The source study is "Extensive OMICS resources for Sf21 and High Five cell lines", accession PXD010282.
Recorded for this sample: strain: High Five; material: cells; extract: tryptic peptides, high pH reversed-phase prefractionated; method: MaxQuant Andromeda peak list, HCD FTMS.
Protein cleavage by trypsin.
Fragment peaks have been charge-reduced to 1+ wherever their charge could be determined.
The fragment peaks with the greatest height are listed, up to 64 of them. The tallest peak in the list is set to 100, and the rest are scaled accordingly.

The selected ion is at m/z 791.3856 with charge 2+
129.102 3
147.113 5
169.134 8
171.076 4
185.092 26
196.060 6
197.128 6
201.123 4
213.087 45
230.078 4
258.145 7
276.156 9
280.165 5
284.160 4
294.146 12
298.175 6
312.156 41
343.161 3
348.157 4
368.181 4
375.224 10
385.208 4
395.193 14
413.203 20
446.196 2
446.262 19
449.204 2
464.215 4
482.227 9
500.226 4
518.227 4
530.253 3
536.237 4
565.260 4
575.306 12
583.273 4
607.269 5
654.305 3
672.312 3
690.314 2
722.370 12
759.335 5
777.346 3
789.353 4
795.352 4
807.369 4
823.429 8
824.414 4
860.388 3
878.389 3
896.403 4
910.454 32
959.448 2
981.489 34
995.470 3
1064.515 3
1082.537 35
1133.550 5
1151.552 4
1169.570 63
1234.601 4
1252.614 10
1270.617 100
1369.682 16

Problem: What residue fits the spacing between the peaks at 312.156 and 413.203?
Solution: The distance between the peaks is 101.047, which fits the residue mass of threonine (T), 101.048.

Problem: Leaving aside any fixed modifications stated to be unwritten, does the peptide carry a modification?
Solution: Negative.

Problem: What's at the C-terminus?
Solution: Lysine, i.e. K.

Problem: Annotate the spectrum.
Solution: 147.11 = y1 | 276.16 = y2 | 375.22 = y3 | 446.26 = y4 | 575.31 = y5 | 722.37 = y6 | 823.43 = y7 | 910.45 = y8 | 981.49 = y9 | 1082.54 = y10 | 1169.57 = y11 | 1270.62 = y12 | 1369.68 = y13 | 213.09 = b2 | 312.16 = b3 | 413.20 = b4 | 129.10 = y1-H2O | 258.15 = y2-H2O | 1151.55 = y11-H2O | 1252.61 = y12-H2O | 294.15 = b3-H2O | 395.19 = b4-H2O | 482.23 = b5-H2O | 583.27 = b6-H2O | 654.31 = b7-H2O | 185.09 = a2 | 284.16 = a3 | 385.21 = a4 | 169.13 = internal PV-CO | 197.13 = internal PV | 201.12 = internal VT | 280.17 = internal PVT-H2O | 298.18 = internal PVT | 348.16 = internal FEA | 449.20 = internal TFEA

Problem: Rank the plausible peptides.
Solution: DPVTSTASTFEAVEK
Certainty: near certain, 99%

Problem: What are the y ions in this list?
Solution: y1, y2, y3, y4, y5, y6, y7, y8, y9, y10, y11, y12 and y13.